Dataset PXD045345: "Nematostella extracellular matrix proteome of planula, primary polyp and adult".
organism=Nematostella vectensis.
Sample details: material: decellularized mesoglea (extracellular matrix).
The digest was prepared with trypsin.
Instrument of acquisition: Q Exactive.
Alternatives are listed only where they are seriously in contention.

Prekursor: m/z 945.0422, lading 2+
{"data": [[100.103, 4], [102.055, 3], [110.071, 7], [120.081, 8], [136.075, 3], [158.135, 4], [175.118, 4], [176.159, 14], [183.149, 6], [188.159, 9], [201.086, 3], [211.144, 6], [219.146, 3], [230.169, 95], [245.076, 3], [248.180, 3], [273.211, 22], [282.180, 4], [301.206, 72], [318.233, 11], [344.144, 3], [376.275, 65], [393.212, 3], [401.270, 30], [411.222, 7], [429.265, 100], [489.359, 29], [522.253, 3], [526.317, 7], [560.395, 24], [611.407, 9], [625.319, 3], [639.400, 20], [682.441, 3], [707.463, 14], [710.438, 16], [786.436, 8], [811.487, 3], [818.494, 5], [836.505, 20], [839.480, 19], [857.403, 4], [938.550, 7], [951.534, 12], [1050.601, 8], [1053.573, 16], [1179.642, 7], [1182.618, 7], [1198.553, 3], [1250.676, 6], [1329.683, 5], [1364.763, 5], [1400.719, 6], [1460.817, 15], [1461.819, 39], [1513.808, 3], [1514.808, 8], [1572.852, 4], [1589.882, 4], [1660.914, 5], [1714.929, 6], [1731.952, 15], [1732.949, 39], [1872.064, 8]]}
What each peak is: 102.055 = imm. E, 120.081 = imm. F, 183.149 = PL-CO internal, 201.086 = AE internal, 211.144 = PL internal, 230.169 = cleaved tag, 245.076 = DE internal, 273.211 = a1, 282.180 = PLA internal, 301.206 = b1, 344.144 = EVD internal, 376.275 = y1, 401.270 = a2, 411.222 = PLAE internal, 429.265 = b2, 489.359 = y2, 526.317 = b3, 560.395 = y3, 611.407 = a4, 625.319 = PLAEVD internal, 639.400 = b4, 682.441 = a5, 707.463 = y4, 710.438 = b5, 811.487 = a6, 818.494 = y5-H2O, 836.505 = y5, 839.480 = b6, 938.550 = b7, 951.534 = y6, 1050.601 = y7, 1053.573 = b8, 1179.642 = y8, 1182.618 = b9, 1250.676 = y9, 1329.683 = b10, 1400.719 = b11, 1460.817 = y11, 1513.808 = b12
Likeliest peptide: (tmt)-AQPLAEVDEFALK(tmt) (0.99)
Modifications: a TMT 6/10/11-plex tag on the N-terminus and a TMT 6/10/11-plex tag on K13
Formula: C81[13C]8H143N17[15N]2O25
Matched intensity: 76%
Bond coverage: 12 of 12
Precursor neutral mass: 1888.070 Da